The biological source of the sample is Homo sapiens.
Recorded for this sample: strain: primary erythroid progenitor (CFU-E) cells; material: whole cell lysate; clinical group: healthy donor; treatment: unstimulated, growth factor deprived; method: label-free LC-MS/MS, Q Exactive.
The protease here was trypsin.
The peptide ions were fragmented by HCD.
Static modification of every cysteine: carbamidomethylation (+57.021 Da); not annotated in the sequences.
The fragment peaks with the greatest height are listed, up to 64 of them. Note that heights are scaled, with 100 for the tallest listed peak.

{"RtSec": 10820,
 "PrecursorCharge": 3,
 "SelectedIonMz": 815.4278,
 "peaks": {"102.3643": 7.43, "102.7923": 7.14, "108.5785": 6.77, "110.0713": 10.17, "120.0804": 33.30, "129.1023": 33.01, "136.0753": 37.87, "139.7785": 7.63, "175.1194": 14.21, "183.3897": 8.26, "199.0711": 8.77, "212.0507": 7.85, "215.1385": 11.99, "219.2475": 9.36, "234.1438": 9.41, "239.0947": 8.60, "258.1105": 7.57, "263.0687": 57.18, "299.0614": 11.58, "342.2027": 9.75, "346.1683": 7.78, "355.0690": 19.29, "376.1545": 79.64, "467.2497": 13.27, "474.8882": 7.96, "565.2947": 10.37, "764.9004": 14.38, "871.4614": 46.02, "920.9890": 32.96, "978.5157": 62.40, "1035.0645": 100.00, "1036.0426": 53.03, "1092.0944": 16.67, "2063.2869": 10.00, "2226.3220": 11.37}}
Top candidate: M(ox)DILDVLTLAAQELSRPGCLGR - 90%
Elemental formula: C103H178N30O34S2; Theoretical neutral mass: 2443.2563 Da; Precursor error: +2.1 ppm; Cleavages seen: 6 of 21; From protein: Telomere length regulation protein TEL2 homolog (TELO2, Q9Y4R8); Residues: 610-631; Species: Homo sapiens; Neutral mass: 2443.262 Da
Peak assignments: 1035.0645 y19 2+ | 376.1545 b3 | 978.5157 y18 2+ | 263.0687 b2 | 871.4614 y16 2+ | 920.9890 y17 2+ | 175.1194 y1 | 215.1385 internal-LT | 342.2027 internal-DIL | 199.0711 b2-CH4SO